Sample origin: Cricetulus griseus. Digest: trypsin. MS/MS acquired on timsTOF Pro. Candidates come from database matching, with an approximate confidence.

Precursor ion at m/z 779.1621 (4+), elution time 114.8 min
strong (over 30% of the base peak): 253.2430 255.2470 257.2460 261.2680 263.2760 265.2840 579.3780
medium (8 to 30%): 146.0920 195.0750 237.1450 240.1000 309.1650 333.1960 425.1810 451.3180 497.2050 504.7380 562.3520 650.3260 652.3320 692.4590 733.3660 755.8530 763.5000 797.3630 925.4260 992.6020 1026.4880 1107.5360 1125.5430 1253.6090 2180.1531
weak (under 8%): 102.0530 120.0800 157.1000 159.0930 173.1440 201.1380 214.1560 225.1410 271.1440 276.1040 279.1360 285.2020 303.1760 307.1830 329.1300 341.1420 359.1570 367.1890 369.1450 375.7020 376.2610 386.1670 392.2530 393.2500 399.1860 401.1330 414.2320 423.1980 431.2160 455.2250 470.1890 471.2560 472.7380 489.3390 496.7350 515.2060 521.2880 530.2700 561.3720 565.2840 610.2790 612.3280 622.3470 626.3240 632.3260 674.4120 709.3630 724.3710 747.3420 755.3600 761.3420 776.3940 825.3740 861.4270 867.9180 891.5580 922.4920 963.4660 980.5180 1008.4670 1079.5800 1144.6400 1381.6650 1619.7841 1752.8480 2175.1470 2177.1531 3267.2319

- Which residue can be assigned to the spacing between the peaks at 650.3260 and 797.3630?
  The separation is 147.0370, consistent with methionine (M) with oxidation at residue mass 147.0354.

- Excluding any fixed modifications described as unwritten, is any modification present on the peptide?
  Yes. Modification entry: a TMTpro tag on the N-terminus, oxidation on M4 and a TMTpro tag on K21.

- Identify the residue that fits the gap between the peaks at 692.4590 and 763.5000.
  Subtraction gives 71.0410, which matches the residue mass of alanine (A) (71.0371).

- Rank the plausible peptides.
  (tmtpro)-SEEM(ox)QTVQQEQILQETQALQK(tmtpro)
Estimated confidence: confident, 99%

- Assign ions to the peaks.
  579.3780 y2, 763.5000 y4, 451.3180 y1, 692.4590 y3, 1026.4880 b6, 797.3630 b4, 650.3260 b3, 925.4260 b5, 1125.5430 b7, 1253.6090 b8, 1107.5360 b7-H2O, 733.3660 b4-CH4SO, 562.3520 y2-NH3, 992.6020 y6, 386.1670 int QQE, 891.5580 y5, 392.2530 b1, 922.4920 y13-NH3++, 521.2880 b2, 1381.6650 b9, 622.3470 a3, 1008.4670 b6-H2O, 359.1570 int QET, 561.3720 y2-H2O, 632.3260 b3-H2O, 414.2320 int TQAL, 861.4270 b5-CH4SO

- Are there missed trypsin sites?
  None.

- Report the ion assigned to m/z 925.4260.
  m/z 925.4260 represents b5, namely the first 5 residues (SEEMQ), charge 1+.

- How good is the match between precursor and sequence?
  We calculate m/z 779.1625, so the error is -0.5 ppm.